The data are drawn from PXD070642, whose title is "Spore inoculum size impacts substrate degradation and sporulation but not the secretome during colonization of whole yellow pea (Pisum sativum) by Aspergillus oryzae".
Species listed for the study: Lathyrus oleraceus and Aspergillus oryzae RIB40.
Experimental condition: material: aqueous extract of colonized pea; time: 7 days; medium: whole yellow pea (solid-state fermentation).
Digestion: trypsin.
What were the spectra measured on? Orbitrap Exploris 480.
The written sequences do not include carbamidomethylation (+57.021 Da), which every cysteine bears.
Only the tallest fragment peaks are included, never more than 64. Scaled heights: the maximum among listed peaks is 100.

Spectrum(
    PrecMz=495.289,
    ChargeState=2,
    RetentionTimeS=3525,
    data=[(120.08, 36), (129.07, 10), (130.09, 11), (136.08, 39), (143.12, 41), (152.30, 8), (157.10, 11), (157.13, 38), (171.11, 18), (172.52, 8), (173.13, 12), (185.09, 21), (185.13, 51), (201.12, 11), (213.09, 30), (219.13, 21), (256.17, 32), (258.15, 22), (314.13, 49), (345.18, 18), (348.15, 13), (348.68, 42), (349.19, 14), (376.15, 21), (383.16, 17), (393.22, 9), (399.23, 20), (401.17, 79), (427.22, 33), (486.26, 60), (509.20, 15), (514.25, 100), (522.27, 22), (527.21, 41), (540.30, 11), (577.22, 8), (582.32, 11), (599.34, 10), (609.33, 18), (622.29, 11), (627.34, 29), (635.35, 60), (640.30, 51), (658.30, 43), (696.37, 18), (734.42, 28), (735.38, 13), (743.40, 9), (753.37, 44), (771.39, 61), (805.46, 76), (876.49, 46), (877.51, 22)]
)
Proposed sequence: IAAVLEFAR [high]
Modified residues: none | Molecular formula: C46H76N12O12 | Intensity explained: 23% | Source protein: E2 ubiquitin-conjugating enzyme (AO090012000837, Q2UBW4) | Location: 103-111 | Species: Aspergillus oryzae | Precursor neutral mass: 988.563 Da
Identified fragments: y4 at 522.27; y5 at 635.35; y6 at 734.42; y7 at 805.46; b2 at 185.13; b3 at 256.17; a2 at 157.13; internal EFA at 348.15; Imm-F at 120.08